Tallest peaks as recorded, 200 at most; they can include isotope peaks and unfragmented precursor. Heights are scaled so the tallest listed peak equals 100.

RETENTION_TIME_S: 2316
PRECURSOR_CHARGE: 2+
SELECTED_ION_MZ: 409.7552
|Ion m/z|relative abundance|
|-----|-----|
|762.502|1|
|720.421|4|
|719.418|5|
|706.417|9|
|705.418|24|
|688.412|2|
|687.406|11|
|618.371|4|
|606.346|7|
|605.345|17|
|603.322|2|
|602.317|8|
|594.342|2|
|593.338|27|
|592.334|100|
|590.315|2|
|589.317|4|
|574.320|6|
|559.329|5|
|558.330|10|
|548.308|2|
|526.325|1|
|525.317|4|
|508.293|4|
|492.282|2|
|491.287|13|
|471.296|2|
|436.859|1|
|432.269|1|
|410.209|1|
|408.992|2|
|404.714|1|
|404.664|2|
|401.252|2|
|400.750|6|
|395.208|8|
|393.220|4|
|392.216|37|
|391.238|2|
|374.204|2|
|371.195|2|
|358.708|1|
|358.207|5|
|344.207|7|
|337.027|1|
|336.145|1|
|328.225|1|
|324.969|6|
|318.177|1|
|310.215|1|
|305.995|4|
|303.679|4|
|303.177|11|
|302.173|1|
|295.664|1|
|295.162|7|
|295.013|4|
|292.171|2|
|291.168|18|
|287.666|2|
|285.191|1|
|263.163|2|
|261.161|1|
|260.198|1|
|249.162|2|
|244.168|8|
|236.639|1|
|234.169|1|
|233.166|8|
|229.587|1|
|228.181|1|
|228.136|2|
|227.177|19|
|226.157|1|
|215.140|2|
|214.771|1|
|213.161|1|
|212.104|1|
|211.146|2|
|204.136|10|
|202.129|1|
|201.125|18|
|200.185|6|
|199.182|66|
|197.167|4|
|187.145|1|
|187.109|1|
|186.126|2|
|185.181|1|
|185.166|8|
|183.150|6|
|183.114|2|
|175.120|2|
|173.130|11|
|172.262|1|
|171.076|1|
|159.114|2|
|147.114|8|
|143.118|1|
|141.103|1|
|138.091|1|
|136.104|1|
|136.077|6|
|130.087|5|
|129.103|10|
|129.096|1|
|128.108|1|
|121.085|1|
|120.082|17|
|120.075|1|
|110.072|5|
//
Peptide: LLTVTSGK
Probability correct: 0.99
Lower-ranked matches: n/a
Calculated mass: 817.4909 Da; Intensity explained: 65%; Bonds covered: 7 of 7; Neutral mass: 817.496 Da; Order not fixed by the main ion series: none
Matched peaks:
y1: 147.114
y2: 204.136
y3: 291.168
y4: 392.216
y5: 491.287
y6: 592.334
y7: 705.418
b2: 227.177
b3: 328.225
y1-H2O: 129.103
y1-NH3: 130.087
y2-H2O: 186.126
y2-NH3: 187.109
y4-H2O: 374.204
y6-H2O: 574.320
y6-H2O 2+: 287.666
y7-H2O: 687.406
y7-H2O 2+: 344.207
b3-H2O: 310.215
a2: 199.182
precursor-H2O 2+: 400.750
internal-TV-CO: 173.130
internal-TV-H2O: 183.114
internal-LT-CO: 187.145
internal-TV: 201.125
internal-LT: 215.140
internal-TVT: 302.173
a2 iso1: 200.185
internal-TV iso1: 202.129
b2 iso1: 228.181
y3 iso1: 292.171
y4 iso1: 393.220
precursor-H2O 2+ iso1: 401.252
y6 iso1: 593.338
y6 iso2: 594.342
y7-H2O iso1: 688.412
y7 iso1: 706.417

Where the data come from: Organism: Homo sapiens. The spectra were recorded with HCD fragmentation.